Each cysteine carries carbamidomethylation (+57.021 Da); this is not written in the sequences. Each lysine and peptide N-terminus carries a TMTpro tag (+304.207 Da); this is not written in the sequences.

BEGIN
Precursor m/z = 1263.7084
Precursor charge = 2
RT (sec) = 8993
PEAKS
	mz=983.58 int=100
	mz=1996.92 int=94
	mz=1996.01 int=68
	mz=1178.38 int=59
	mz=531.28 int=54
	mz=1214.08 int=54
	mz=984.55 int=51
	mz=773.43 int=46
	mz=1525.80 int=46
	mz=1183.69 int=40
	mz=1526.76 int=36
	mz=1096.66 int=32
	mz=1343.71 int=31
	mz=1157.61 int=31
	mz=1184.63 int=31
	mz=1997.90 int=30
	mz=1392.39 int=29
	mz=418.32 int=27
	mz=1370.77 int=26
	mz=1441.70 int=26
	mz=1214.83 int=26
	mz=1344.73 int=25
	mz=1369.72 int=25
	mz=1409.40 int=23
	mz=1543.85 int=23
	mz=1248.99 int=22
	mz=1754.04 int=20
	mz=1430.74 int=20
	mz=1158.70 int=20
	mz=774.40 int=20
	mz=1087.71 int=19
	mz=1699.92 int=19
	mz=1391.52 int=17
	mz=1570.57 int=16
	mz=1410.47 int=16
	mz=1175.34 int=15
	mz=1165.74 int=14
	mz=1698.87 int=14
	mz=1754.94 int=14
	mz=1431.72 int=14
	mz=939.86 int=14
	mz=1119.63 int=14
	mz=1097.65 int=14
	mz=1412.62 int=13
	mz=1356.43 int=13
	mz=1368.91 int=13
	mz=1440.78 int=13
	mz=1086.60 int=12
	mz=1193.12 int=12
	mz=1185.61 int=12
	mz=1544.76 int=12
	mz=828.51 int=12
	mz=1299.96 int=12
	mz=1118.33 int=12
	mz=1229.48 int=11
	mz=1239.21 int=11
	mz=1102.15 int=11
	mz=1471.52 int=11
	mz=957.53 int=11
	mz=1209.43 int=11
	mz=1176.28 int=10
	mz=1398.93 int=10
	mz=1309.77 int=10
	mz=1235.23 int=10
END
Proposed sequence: LLPSIEEAWSLPIPAELTSR (99%)
Chemical formula: C110[13C]7H189N25[15N]2O34 | Monoisotopic mass: 2525.4066 Da | Backbone bonds with an ion: 10 of 19 | Neutral mass: 2525.402 Da | Residues the ladder does not order: P3-I5, P12-I13, P14-R20
Interpreted peaks: 418.32: b1, 531.28: b2, 773.43: y7, 774.40: y7 13C, 828.51: b5, 957.53: b6, 983.58: y9, 984.55: y9 13C, 1086.60: b7, 1096.66: y10, 1097.65: y10 13C, 1157.61: b8, 1158.70: b8 13C, 1165.74: y11-H2O, 1183.69: y11, 1184.63: y11 13C, 1343.71: b9, 1344.73: b9 13C, 1369.72: y12, 1370.77: y12 13C, 1430.74: b10, 1431.72: b10 13C, 1440.78: y13, 1525.80: b11-H2O, 1526.76: b11-H2O 13C, 1543.85: b11, 1544.76: b11 13C, 1698.87: y15, 1754.04: b13, 1754.94: b13 13C, 1996.01: y18, 1996.92: y18 13C

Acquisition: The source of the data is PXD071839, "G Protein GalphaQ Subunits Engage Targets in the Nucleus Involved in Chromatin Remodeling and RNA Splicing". Origin (species): Homo sapiens. Enzymatic digestion was performed using trypsin. Run on Orbitrap Fusion, fragmented with CID. Expect fragment mass errors of up to 0.5 m/z.